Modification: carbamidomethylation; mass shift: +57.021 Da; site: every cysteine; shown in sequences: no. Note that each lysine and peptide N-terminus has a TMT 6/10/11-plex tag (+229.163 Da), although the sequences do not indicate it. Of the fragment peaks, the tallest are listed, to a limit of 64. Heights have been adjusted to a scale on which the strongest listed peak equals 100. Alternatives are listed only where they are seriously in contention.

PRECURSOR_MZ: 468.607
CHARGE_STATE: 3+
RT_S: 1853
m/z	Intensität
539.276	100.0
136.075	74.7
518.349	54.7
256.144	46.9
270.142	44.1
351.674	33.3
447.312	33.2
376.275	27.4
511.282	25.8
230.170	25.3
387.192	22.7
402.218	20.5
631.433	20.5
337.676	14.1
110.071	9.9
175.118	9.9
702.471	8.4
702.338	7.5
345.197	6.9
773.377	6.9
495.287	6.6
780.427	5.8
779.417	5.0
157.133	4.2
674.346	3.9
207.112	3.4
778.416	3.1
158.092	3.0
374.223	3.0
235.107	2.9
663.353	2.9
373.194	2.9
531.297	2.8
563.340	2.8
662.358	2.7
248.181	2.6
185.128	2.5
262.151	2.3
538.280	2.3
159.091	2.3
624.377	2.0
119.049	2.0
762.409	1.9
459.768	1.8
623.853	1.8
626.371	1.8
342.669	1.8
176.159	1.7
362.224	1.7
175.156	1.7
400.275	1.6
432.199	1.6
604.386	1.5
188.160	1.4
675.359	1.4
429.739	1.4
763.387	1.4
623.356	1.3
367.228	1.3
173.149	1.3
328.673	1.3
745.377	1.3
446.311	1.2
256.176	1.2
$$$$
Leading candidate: DGHYAIAAK, almost certain
Formula: C58[13C]8H104N14[15N]2O17
Calculated monoisotopic mass: 1402.7974 Da
Matched intensity: 78%
Cleavages seen: 8 of 8
Neutral mass: 1402.799 Da
Order not fixed by the main ion series: none
Explained peaks: 376.275 -> y1, 447.312 -> y2, 518.349 -> y3, 631.433 -> y4, 702.471 -> y5, 345.197 -> b1, 402.218 -> b2, 539.276 -> b3, 270.142 -> b3++, 702.338 -> b4, 351.674 -> b4++, 773.377 -> b5, 387.192 -> b5++, 342.669 -> b4-H2O++, 374.223 -> a2, 511.282 -> a3, 674.346 -> a4, 745.377 -> a5, 157.133 -> int(AI-CO), 185.128 -> int(AI), 207.112 -> int(YA-CO), 235.107 -> int(YA), 110.071 -> H immonium, 136.075 -> Y immonium, 230.170 -> cleaved tag

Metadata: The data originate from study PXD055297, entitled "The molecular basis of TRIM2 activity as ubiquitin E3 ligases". Species in the dataset: Homo sapiens and Mus musculus. The sample: method: TMT isobaric labelling, high pH reversed-phase fractionation, nanoLC-MS/MS DDA; fraction: fraction 11. Digestion: trypsin. MS2 fragmentation method: HCD.